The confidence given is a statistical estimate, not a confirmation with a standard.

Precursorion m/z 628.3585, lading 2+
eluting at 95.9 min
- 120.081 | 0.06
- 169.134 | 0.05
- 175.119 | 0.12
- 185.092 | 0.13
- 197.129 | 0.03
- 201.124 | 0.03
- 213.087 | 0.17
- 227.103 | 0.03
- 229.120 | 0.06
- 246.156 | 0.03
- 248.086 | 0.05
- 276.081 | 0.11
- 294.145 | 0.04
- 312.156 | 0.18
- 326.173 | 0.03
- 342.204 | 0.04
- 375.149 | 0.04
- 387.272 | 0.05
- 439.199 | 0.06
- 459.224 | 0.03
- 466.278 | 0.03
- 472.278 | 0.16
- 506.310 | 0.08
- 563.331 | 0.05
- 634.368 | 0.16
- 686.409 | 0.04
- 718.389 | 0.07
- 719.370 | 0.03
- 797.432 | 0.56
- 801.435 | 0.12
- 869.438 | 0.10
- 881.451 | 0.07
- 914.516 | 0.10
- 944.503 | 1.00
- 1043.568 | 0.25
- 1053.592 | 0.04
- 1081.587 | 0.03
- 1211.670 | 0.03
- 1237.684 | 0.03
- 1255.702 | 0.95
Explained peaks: 201.12 a2, 229.12 b2, 342.20 b3, 472.28 y4, 686.41 y6, 801.44 y7, 914.52 y8
Proposed peptide: LDILDTLPEVK 90%
Chemical formula: C57H98N12O19
Calculated monoisotopic mass: 1254.7071 Da
Precursor error: -3.7 ppm
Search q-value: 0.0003
Protein match: Adenylosuccinate synthetase (g.36941, A0A1B6GVX1)
Position in protein: 346-356
Order not shown by the fragments: L1-D2, T6-L7, P8-K11
Likely co-fragmented peptide: DPVFYQFIAR, 2+, precursor 628.33. Ions: 175.12 y1, 213.09 b2, 246.16 y2, 312.16 b3, 459.22 b4, 506.31 y4, 634.37 y5, 797.43 y6, 944.50 y7, 1043.57 y8

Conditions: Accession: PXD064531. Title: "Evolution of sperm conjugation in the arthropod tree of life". The protease here was trypsin. Run on Orbitrap Fusion Lumos.